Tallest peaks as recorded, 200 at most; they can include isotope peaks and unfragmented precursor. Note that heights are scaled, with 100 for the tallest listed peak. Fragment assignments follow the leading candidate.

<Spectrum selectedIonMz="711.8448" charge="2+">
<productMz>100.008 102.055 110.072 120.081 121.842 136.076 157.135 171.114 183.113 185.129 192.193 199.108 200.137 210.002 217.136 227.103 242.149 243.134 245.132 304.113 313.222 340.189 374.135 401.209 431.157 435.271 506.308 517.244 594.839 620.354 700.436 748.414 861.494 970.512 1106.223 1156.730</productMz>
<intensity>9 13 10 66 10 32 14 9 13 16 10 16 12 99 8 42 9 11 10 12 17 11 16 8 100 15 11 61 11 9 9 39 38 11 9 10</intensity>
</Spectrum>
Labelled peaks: y3 +FIR = 435.271, y4 +A = 506.308, y5 +N = 620.354, y6 +Q = 748.414, y7 +I = 861.494, b3 +[Gln->pyro-Glu]-QDF = 374.135, b4 +G = 431.157, imm F = 120.081
First choice: [Gln->pyro-Glu]-QDFGMIQNAFIR
Posterior probability: 0.99
PTMs: cyclisation to pyroglutamate on the N-terminus
Molecular formula: C64H95N17O18S
Calculated monoisotopic mass: 1421.6762 Da
Intensity explained: 37%
Backbone bonds with an ion: 7 of 11
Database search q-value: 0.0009
Source protein: Stress response protein SCP2 (yceC, P81100)
Protein's organism: Bacillus subtilis
Observed mass: 1421.675 Da
Order taken from the database: Q1-F3, F10-R12

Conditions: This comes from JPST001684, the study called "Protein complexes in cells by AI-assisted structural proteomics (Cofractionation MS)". Species sampled: Bacillus subtilis subsp. subtilis str. 168. Sample details: strain: 168. Digestion of the proteins employed trypsin. Measurements were performed with Q Exactive as the instrument.